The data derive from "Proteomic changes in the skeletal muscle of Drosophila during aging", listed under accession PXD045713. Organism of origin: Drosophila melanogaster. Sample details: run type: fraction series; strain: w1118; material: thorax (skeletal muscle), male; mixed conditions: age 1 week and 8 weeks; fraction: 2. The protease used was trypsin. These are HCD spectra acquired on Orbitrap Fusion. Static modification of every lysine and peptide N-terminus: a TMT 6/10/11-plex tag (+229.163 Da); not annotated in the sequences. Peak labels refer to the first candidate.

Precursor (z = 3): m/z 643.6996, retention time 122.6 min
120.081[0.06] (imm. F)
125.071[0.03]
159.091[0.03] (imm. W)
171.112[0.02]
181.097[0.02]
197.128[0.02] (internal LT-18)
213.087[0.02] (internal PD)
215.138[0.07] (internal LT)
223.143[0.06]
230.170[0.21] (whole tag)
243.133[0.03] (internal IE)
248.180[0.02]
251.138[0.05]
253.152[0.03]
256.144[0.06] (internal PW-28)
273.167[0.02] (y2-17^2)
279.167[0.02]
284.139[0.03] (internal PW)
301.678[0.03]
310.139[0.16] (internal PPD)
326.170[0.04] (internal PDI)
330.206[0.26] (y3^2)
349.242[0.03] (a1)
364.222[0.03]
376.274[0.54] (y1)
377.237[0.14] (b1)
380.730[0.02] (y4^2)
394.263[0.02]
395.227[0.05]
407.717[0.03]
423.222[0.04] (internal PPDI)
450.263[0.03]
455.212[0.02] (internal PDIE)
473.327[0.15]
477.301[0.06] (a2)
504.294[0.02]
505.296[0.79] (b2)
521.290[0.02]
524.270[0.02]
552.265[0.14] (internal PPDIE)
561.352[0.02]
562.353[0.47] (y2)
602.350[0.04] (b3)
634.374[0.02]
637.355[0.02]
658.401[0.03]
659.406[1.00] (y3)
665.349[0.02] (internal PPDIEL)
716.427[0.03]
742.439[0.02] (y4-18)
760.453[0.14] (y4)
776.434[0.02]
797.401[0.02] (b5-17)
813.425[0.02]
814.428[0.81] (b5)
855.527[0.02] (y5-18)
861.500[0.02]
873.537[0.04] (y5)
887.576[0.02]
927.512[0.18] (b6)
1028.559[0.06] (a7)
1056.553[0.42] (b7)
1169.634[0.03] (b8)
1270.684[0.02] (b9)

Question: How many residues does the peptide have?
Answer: Residues: 12.

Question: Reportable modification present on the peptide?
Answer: No, there is none to report.

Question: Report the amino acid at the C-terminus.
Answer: Lysine, K.

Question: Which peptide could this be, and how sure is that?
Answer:
#1 FQPPDIELTPWK - 99%